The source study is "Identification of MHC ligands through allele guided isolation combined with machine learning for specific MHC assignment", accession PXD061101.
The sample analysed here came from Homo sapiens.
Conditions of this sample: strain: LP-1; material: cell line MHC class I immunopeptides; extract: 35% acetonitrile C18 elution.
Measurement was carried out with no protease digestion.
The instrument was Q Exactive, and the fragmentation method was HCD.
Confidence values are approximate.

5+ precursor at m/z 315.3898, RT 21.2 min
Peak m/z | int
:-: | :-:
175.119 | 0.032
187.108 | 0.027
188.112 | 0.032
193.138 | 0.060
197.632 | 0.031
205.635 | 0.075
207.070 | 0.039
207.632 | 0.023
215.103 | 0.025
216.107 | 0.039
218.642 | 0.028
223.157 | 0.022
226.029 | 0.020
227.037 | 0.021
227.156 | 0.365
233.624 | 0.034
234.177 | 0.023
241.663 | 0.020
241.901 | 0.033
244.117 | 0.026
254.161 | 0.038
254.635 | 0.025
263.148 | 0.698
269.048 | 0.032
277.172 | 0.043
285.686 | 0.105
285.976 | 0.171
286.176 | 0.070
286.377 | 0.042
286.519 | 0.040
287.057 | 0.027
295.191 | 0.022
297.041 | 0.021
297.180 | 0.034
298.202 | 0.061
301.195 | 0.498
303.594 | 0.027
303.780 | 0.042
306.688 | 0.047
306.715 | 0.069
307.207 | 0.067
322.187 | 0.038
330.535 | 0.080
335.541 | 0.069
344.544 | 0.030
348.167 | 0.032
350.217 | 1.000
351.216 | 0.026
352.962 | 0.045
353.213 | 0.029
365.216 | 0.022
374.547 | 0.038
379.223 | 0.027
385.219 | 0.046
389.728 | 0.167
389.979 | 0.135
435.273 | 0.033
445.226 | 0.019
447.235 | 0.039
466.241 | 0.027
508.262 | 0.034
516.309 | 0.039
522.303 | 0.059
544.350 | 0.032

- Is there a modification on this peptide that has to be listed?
  No modifications to list.

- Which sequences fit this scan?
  {"RPRDTRRISLRF": "high, 99%"}

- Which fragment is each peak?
  b3^2	205.635
b2	254.161
b4-NH3^2	254.635
b4^2	263.148
y2	322.187
y8^3	350.217
b8^3	351.216
y3	435.273
b4-NH3	508.262
y8-NH3^2	516.309
y4	522.303

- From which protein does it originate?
  Piezo-type mechanosensitive ion channel component 1 (PIEZO1, Q92508), residues 1862 to 1873.

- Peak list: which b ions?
  b2, b3, b4 and b8.